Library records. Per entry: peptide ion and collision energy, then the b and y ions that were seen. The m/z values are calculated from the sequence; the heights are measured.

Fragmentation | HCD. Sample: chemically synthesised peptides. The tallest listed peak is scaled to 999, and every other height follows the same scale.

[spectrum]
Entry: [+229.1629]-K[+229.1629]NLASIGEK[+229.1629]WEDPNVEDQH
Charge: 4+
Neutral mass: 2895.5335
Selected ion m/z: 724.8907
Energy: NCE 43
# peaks
* 156.077 -> 999 <y1>,
* 284.135 -> 30 <y2>,
* 294.218 -> 60 <b1^2>,
* 351.239 -> 200 <b2^2>,
* 399.162 -> 50 <y3>,
* 407.781 -> 240 <b3^2>,
* 443.300 -> 250 <b4^2>,
* 486.816 -> 300 <b5^2>,
* 528.205 -> 20 <y4>,
* 543.358 -> 90 <b6^2>,
* 543.682 -> 140 <b9^3>,
* 571.869 -> 60 <b7^2>,
* 587.428 -> 70 <b1>,
* 605.708 -> 50 <b10^3>,
* 627.273 -> 10 <y5>,
* 636.390 -> 60 <b8^2>,
* 648.722 -> 70 <b11^3>,
* 687.065 -> 300 <b12^3>,
* 701.471 -> 60 <b2>,
* 719.415 -> 20 <b13^3>,
* 757.430 -> 40 <b14^3>,
* 814.555 -> 50 <b3>,
* 815.019 -> 40 <b9^2>,
* 838.369 -> 30 <y7>,
* 885.592 -> 50 <b4>,
* 908.058 -> 10 <b10^2>,
* 972.624 -> 60 <b5>,
* 1030.093 -> 60 <b12^2>,
* 1085.708 -> 20 <b6>,
* 1135.641 -> 10 <b14^2>,
* 1142.730 -> 10 <b7>,
* 1271.772 -> 30 <b8>

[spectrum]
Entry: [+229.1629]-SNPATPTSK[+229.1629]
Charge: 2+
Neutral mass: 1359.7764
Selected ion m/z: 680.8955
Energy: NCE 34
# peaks
* 317.202 -> 250 <b1>,
* 376.276 -> 140 <y1>,
* 431.245 -> 649 <b2>,
* 463.308 -> 110 <y2>,
* 465.777 -> 60 <y7^2>,
* 528.298 -> 60 <b3>,
* 599.335 -> 210 <b4>,
* 661.408 -> 999 <y4>,
* 700.383 -> 579 <b5>,
* 762.456 -> 220 <y5>,
* 833.493 -> 100 <y6>,
* 898.483 -> 60 <b7>,
* 930.546 -> 629 <y7>,
* 985.515 -> 40 <b8>,
* 1044.589 -> 100 <y8>

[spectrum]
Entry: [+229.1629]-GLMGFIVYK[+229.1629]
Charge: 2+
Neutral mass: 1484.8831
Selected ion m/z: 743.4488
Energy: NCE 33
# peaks
* 287.192 -> 320 <b1>,
* 376.276 -> 999 <y1>,
* 400.276 -> 749 <b2>,
* 531.316 -> 639 <b3>,
* 539.339 -> 919 <y2>,
* 588.338 -> 330 <b4>,
* 638.407 -> 729 <y3>,
* 735.406 -> 829 <b5>,
* 751.492 -> 450 <y4>,
* 848.490 -> 729 <b6>,
* 898.560 -> 200 <y5>,
* 947.559 -> 539 <b7>,
* 955.581 -> 480 <y6>,
* 1086.622 -> 360 <y7>,
* 1110.622 -> 200 <b8>,
* 1199.706 -> 120 <y8>